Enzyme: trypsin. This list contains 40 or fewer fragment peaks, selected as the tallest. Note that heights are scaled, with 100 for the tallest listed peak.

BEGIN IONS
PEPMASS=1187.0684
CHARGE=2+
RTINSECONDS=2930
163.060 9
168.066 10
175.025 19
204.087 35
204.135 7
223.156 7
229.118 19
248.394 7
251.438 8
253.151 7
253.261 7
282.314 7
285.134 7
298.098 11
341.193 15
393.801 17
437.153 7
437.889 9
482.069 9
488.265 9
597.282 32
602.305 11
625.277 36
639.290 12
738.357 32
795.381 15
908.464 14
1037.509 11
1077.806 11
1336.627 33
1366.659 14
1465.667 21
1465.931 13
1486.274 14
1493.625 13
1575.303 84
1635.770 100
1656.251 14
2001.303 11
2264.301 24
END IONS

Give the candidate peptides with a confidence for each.
VEVC(cam)HLGLESLEYNQNFHGK [near certain]

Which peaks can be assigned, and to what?
204.135,y2
341.193,y3
488.265,y4
602.305,y5
1336.627,y11
1465.667,y12
1635.770,y14
229.118,b2
625.277,b5
738.357,b6
795.381,b7
908.464,b8
1037.509,b9
1366.659,b12
597.282,a5
285.134,int(FH)
298.098,int(C(cam)H)

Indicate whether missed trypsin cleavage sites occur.
There are none.

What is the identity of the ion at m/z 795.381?
It is b7 at m/z 795.381: the first 7 residues (VEVCHLG), charge 1+.

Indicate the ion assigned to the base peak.
The peak at m/z 1635.770 belongs to y14, i.e. the last 14 residues (GLESLEYNQNFHGK), charge 1+.